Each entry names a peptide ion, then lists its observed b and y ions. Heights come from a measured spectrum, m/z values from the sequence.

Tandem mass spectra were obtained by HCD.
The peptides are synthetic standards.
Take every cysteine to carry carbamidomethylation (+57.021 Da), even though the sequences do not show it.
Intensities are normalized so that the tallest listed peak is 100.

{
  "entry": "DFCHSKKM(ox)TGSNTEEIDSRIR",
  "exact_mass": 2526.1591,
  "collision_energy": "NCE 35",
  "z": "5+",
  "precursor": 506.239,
  "peak_list": [[175.119, 26.0, "y1"], [263.103, 3.4, "b2"], [266.172, 100.0, "y4 2+"], [288.203, 4.5, "y2"], [323.685, 19.5, "y5 2+"], [373.532, 1.0, "y9 3+"], [380.227, 28.1, "y6 2+"], [423.133, 2.1, "b3"], [444.749, 71.6, "y7 2+"], [470.536, 1.1, "b12 3+"], [509.270, 36.9, "y8 2+"], [531.336, 1.9, "y4"], [559.794, 11.4, "y9 2+"], [560.192, 1.9, "b4"], [646.363, 1.9, "y5"], [647.224, 1.5, "b5"], [648.279, 2.9, "b11 2+"], [705.300, 6.8, "b12 2+"], [747.328, 2.3, "b19 3+"], [755.824, 2.5, "b13 2+"]]
}

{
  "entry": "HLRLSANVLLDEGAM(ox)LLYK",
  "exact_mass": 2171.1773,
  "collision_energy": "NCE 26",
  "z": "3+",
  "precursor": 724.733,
  "peak_list": [[147.113, 4.1, "y1"], [251.150, 2.2, "b2"], [310.176, 11.1, "y2"], [396.727, 23.8, "b7 2+"], [423.260, 2.5, "y3"], [446.262, 100.0, "b8 2+"], [470.744, 0.6, "y8 2+"], [502.804, 75.1, "b9 2+"], [528.258, 0.8, "y9 2+"], [536.344, 2.4, "y4"], [559.346, 23.3, "b10 2+"], [584.800, 2.0, "y10 2+"], [616.859, 29.3, "b11 2+"], [641.342, 2.3, "y11 2+"], [678.405, 1.8, "b6"], [681.380, 17.2, "b12 2+"], [683.380, 3.8, "y5"], [709.891, 4.8, "b13 2+"], [745.410, 3.7, "b14 2+"], [754.417, 4.4, "y6"], [792.448, 12.2, "b7"], [811.438, 22.8, "y7"], [818.927, 7.2, "b15 2+"], [875.469, 5.3, "b16 2+"], [891.516, 24.7, "b8"], [932.011, 6.9, "b17 2+"], [940.481, 15.1, "y8"], [1004.600, 16.9, "b9"], [1013.543, 3.0, "b18 2+"], [1055.508, 46.5, "y9"], [1117.684, 3.3, "b10"], [1168.592, 31.0, "y10"], [1232.711, 0.8, "b11"], [1281.676, 7.0, "y11"]]
}

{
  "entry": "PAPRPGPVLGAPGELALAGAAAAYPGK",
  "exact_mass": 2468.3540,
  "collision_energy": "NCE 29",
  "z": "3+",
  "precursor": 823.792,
  "peak_list": [[147.113, 5.8, "y1"], [169.097, 9.8, "b2"], [204.134, 7.9, "y2"], [301.187, 100.0, "y3"], [386.727, 5.7, "b8 2+"], [422.251, 3.9, "b4"], [443.269, 3.9, "b9 2+"], [464.250, 28.8, "y4"], [471.780, 25.7, "b10 2+"], [507.298, 17.6, "b11 2+"], [535.287, 11.6, "y5"], [555.825, 6.1, "b12 2+"], [584.335, 4.2, "b13 2+"], [606.325, 14.8, "y6"], [648.857, 49.0, "b14 2+"], [677.362, 17.2, "y7"], [705.399, 53.7, "b15 2+"], [728.893, 31.4, "y16 2+"], [740.917, 84.3, "b16 2+"], [748.399, 16.7, "y8"], [772.446, 11.0, "b8"], [797.459, 33.3, "b17 2+"], [805.420, 96.7, "y9"], [832.978, 24.5, "b18 2+"], [861.489, 9.6, "b19 2+"], [876.457, 71.6, "y10"], [897.007, 7.9, "b20 2+"], [932.526, 11.7, "b21 2+"], [942.552, 10.9, "b10"], [968.044, 10.7, "b22 2+"], [989.541, 44.7, "y11"], [1003.563, 8.7, "b23 2+"], [1013.589, 95.5, "b11"], [1060.579, 32.9, "y12"], [1151.139, 6.0, "y25 2+"], [1167.663, 3.2, "b13"], [1173.663, 11.0, "y13"], [1296.706, 11.6, "b14"], [1409.790, 3.4, "b15"], [1456.779, 13.8, "y16"], [1480.827, 4.6, "b16"]]
}

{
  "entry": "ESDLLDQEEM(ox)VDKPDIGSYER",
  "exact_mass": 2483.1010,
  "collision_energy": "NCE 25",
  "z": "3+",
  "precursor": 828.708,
  "peak_list": [[175.119, 3.1, "y1"], [217.082, 4.6, "b2"], [332.109, 18.3, "b3"], [445.193, 14.0, "b4"], [468.725, 4.9, "y8 2+"], [532.772, 6.1, "y9 2+"], [558.277, 8.7, "b5"], [590.286, 4.5, "y10 2+"], [611.278, 8.7, "y5"], [639.820, 4.6, "y11 2+"], [673.304, 2.3, "b6"], [713.338, 4.9, "y12 2+"], [724.362, 5.4, "y6"], [777.859, 10.5, "y13 2+"], [801.362, 3.0, "b7"], [839.389, 2.2, "y7"], [842.380, 19.1, "y14 2+"], [906.409, 20.2, "y15 2+"], [936.442, 18.5, "y8"], [963.923, 100.0, "y16 2+"], [1020.465, 53.3, "y17 2+"], [1064.537, 4.2, "y9"], [1077.007, 8.6, "y18 2+"], [1134.521, 10.6, "y19 2+"], [1179.564, 2.6, "y10"]]
}

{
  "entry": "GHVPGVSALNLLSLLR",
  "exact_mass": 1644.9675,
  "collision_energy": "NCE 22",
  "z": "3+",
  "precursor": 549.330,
  "peak_list": [[294.156, 15.0, "b3"], [353.188, 29.8, "b8 2+"], [401.287, 16.8, "y3"], [409.730, 28.4, "b9 2+"], [466.751, 36.2, "b10 2+"], [488.319, 100.0, "y4"], [523.293, 82.5, "b11 2+"], [579.835, 29.2, "b12 2+"], [601.403, 83.6, "y5"], [705.368, 43.7, "b8"], [714.487, 42.4, "y6"], [828.530, 54.0, "y7"]]
}

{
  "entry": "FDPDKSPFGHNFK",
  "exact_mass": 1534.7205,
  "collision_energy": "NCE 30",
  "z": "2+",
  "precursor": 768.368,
  "peak_list": [[147.113, 4.5, "y1"], [263.103, 7.4, "b2"], [294.181, 6.0, "y2"], [408.224, 9.0, "y3"], [423.716, 0.7, "y7 2+"], [467.233, 0.9, "y8 2+"], [475.182, 1.3, "b4"], [531.280, 11.1, "y9 2+"], [545.283, 4.0, "y4"], [564.759, 4.4, "b10 2+"], [588.793, 4.5, "y10 2+"], [602.305, 6.6, "y5"], [621.781, 4.3, "b11 2+"], [637.320, 100.0, "y11 2+"], [690.309, 6.9, "b6"], [694.833, 7.6, "y12 2+"], [749.373, 4.3, "y6"], [787.362, 2.2, "b7"], [846.426, 43.8, "y7"], [933.458, 31.3, "y8"], [1061.553, 7.6, "y9"], [1128.511, 1.2, "b10"], [1176.580, 4.3, "y10"], [1273.632, 8.3, "y11"]]
}

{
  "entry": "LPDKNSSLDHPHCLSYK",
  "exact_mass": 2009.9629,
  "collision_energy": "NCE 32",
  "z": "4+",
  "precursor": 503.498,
  "peak_list": [[147.113, 9.9, "y1"], [211.144, 0.9, "b2"], [310.176, 7.2, "y2"], [397.208, 5.8, "y3"], [404.195, 6.0, "y6 2+"], [452.721, 34.3, "y7 2+"], [510.292, 2.9, "y4"], [521.250, 11.0, "y8 2+"], [554.275, 1.2, "b10 2+"], [562.607, 13.1, "y14 3+"], [578.764, 4.6, "y9 2+"], [600.949, 13.8, "y15 3+"], [633.300, 100.0, "y16 3+"], [635.306, 9.0, "y10 2+"], [670.323, 10.6, "y5"], [671.331, 1.4, "b12 2+"], [678.822, 9.8, "y11 2+"], [722.338, 15.4, "y12 2+"], [751.346, 3.8, "b13 2+"], [779.359, 27.1, "y13 2+"], [807.382, 7.2, "y6"], [843.407, 15.4, "y14 2+"], [900.920, 16.9, "y15 2+"], [904.435, 25.9, "y7"], [1041.493, 1.3, "y8"]]
}